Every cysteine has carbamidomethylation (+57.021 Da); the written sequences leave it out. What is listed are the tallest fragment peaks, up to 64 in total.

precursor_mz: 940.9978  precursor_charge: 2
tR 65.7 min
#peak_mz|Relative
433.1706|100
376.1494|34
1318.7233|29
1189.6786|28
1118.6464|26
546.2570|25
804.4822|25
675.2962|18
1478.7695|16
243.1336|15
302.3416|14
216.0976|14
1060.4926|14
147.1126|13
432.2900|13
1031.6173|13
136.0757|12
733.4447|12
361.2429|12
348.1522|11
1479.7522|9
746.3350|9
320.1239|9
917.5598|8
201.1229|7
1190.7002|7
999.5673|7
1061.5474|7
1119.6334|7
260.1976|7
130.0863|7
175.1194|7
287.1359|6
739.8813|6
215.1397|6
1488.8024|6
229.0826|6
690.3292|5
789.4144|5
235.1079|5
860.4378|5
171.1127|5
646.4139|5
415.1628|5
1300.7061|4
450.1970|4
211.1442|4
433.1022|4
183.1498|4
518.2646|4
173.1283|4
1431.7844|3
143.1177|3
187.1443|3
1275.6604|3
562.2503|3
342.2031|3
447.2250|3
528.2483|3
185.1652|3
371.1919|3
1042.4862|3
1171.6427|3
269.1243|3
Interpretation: IEVTYDVSADGVLTVTAK
Conf.: 60%
Measured neutral mass: 1879.981 Da
Peak labels: y1-NH3 = 130.0863; immonium Y = 136.0757; y1 = 147.1126; y2-NH3 = 201.1229; a2 = 215.1397; b2 = 243.1336; b3 = 342.2031; y13 = 1275.6604

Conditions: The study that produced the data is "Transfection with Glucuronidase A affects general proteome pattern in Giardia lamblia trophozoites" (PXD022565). In terms of species, the sample is from Giardia duodenalis assemblage B. The sample: strain: WBC6; material: trophozoites; genotype: wild type (untransfected); medium: modified TYI-S-33. The proteins were cleaved with trypsin. Precursors were fragmented using HCD; instrument: Q Exactive HF.